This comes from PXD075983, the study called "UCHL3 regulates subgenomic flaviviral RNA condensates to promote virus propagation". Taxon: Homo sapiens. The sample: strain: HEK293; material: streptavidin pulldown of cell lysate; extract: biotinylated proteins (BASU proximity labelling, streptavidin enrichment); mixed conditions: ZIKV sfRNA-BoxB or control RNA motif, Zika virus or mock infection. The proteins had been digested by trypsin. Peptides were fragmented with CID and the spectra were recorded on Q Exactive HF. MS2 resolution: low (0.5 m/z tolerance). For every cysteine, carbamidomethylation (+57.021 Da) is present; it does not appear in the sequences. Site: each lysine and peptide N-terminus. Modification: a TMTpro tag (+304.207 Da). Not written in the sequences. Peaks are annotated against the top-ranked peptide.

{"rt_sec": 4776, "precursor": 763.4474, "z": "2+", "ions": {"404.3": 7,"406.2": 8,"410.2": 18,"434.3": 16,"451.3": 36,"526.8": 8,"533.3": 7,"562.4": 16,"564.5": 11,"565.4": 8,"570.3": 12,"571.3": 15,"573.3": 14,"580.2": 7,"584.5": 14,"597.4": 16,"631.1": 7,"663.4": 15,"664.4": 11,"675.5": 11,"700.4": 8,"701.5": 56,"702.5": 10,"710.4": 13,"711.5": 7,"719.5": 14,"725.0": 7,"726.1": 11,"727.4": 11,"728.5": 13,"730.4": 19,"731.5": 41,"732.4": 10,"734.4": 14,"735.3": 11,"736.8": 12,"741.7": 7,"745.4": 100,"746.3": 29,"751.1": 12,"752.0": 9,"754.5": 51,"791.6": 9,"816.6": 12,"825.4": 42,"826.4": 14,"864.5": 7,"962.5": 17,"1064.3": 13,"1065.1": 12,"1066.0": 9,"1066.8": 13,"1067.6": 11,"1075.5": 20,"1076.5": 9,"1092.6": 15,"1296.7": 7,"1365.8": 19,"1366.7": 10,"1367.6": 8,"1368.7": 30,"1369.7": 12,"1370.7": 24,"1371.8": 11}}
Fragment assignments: 451.3 = y1 +K, 564.5 = y2 +L, 701.5 = y3 +H, 816.6 = y4 +D, 1092.6 = y6 +YI, 434.3 = b1 +E, 597.4 = b2 +Y, 710.4 = b3 +I, 825.4 = b4 +D, 962.5 = b5 +H, 580.2 = b2-NH3, 406.2 = a1, 754.5 = precursor-H2O²⁺, 702.5 = y3 M+1, 711.5 = b3 M+1, 826.4 = b4 M+1
Proposed sequence: EYIDHLK (99%)
Chemical formula: C58[13C]14H114N12[15N]4O19
Error: +0.3 ppm
Explained intensity: 32%
Bonds covered: 6 of 6
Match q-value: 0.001
Measured neutral mass: 1524.880 Da
Residues whose order the peaks leave open: none